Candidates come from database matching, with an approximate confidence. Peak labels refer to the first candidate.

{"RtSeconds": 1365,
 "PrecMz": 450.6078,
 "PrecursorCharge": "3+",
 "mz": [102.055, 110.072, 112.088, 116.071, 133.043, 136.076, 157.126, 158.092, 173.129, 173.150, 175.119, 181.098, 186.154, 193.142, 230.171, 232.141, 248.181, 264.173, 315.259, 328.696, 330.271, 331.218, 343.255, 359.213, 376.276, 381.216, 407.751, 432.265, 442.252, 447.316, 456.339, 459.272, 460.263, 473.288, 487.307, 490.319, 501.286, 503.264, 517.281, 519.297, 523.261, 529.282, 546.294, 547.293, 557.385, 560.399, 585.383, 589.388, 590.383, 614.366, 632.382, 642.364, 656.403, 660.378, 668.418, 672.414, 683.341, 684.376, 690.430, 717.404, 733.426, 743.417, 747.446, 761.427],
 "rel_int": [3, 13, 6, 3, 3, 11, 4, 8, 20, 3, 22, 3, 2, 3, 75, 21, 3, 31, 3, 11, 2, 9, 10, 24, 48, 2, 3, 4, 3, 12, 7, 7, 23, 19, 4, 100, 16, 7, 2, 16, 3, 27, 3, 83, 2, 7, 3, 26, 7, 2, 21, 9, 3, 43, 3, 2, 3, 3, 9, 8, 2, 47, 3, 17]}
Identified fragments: 376.276 y1+ | 490.319 y2+ | 589.388 y3+ | 690.430 y4+ | 359.213 b1+ | 460.263 b2+ | 547.293 b3+ | 660.378 b4+ | 761.427 b5+ | 473.288 y2-NH3+ | 442.252 b2-H2O+ | 529.282 b3-H2O+ | 642.364 b4-H2O+ | 743.417 b5-H2O+ | 331.218 a1+ | 432.265 a2+ | 519.297 a3+ | 632.382 a4+ | 733.426 a5+ | 102.055 imm. E | 230.171 intact tag
Proposed peptide: (tmt)-ETSLTVNK(tmt), 0.99
PTMs: a TMT 6/10/11-plex tag on the N-terminus and a TMT 6/10/11-plex tag on K8
Elemental formula: C53[13C]8H106N12[15N]2O19
Theoretical neutral mass: 1348.7968 Da
Matched intensity: 67%
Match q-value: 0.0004

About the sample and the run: Sample origin: Homo sapiens. Recorded for this sample: run type: fraction series; material: synovial tissue; mixed groups: rheumatoid arthritis pools and osteoarthritis pools; extract: high pH reversed-phase peptide fraction. Peptides were produced with trypsin as the protease. Note that the data were acquired on Q Exactive with HCD fragmentation.